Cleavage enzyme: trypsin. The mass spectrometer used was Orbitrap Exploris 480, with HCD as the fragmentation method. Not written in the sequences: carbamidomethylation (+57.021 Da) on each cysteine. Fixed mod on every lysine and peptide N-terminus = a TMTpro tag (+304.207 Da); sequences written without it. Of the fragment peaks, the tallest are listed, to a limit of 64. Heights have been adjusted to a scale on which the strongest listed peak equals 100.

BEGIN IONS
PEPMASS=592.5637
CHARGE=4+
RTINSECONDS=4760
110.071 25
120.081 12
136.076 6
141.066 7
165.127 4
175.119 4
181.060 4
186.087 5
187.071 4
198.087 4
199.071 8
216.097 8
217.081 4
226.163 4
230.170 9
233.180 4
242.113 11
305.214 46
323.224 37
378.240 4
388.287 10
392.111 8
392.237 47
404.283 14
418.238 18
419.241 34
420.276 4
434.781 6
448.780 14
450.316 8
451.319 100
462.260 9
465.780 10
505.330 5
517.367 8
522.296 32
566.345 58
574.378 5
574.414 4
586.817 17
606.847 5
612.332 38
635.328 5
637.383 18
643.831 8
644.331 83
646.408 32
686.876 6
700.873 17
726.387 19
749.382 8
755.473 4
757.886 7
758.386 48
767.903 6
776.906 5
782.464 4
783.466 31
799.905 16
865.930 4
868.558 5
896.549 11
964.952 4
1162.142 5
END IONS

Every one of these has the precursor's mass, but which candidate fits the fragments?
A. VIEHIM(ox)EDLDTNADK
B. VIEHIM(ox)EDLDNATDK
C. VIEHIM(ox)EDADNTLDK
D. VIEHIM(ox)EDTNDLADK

A, that is, VIEHIM(ox)EDLDTNADK. Matches (b and y ions) = 17 for A, 15 for B, 13 for C and 15 for D.

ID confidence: 99%
Fragment matches: 110.071 [immonium H], 186.087 [internal NA], 187.071 [internal AD], 198.087 [internal TN-H2O], 199.071 [internal DT-H2O], 216.097 [internal TN], 217.081 [internal DT], 226.163 [y1^2], 305.214 [whole tag], 392.111 [internal M(ox)ED], 392.237 [b4^2], 404.283 [b1], 448.780 [b5^2], 451.319 [y1], 517.367 [b2], 522.296 [b6^2], 566.345 [y2], 586.817 [b7^2], 635.328 [b8-H2O^2], 637.383 [y3], 644.331 [b8^2], 646.408 [b3], 700.873 [b9^2], 749.382 [b10-H2O^2], 755.473 [a4], 758.386 [b10^2], 783.466 [b4], 799.905 [b11-H2O^2], 865.930 [b12^2], 868.558 [a5], 896.549 [b5]